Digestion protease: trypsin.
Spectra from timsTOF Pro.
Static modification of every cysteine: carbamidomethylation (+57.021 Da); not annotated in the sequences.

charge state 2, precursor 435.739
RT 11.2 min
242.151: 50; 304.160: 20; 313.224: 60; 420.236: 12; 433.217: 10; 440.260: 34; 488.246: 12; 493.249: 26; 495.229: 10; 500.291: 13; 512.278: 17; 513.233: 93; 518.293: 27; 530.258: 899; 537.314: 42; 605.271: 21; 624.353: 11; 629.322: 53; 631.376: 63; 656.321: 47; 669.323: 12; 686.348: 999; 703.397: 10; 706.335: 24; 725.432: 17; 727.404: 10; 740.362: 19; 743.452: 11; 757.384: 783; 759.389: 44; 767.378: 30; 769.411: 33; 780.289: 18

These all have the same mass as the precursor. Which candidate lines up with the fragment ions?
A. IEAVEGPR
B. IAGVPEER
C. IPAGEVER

B (IAGVPEER). Count of matched b and y ions: 1 for A, 6 for B and 2 for C.

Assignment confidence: firm
Assigned peaks:
- b3, 242.15
- y2, 304.16
- y4-NH3, 513.23
- y4, 530.26
- y5, 629.32
- y6-NH3, 669.32
- y6, 686.35
- y7-NH3, 740.36
- y7, 757.38